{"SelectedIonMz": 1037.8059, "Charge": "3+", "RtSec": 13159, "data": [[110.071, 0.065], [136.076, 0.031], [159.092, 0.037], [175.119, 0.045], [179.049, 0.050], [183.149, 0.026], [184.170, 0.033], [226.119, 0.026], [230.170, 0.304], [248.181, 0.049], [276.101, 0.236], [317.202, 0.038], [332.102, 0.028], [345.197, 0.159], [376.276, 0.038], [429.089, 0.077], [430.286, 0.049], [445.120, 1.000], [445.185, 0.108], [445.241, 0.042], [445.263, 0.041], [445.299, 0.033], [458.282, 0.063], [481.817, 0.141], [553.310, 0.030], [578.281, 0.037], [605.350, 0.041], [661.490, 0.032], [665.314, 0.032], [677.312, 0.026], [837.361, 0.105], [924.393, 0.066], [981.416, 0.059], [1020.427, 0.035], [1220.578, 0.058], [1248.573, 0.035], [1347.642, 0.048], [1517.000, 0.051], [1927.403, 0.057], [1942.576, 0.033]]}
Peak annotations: 179.049 = y1, 276.101 = y2, 317.202 = b1, 578.281 = b3, 665.314 = b4, 837.361 = b6, 924.393 = b7, 981.416 = b8, 1248.573 = b11, 1347.642 = b12, 1020.427 = b9-H2O, 1220.578 = a11, 332.102 = C[Carbamidomethyl]NG internal, 159.092 = immonium W, 230.170 = cleaved tag
Candidates, best first:
- [TMT6plex]-STC[Carbamidomethyl]SGDSGGPLVC[Carbamidomethyl]NGVLQGITSWGSEPC[Carbamidomethyl] (strong)
Molecular formula: C125[13C]4H204N35[15N]O47S3
Monoisotopic mass: 3110.3946 Da
Mass error: +0.4 ppm
Intensity explained: 34%
Bond coverage: 10 of 27
Taxon: Homo sapiens
Neutral mass: 3110.396 Da
Termini: one end was not made by the enzyme
Residues whose order the peaks leave open: T2-C3, G5-D6, G9-L11, C13-E26

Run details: Derived from Homo sapiens. Recorded for this sample: material: seminal plasma. The peptides result from digestion with trypsin. The instrument was LTQ Orbitrap Velos, and the fragmentation method was HCD.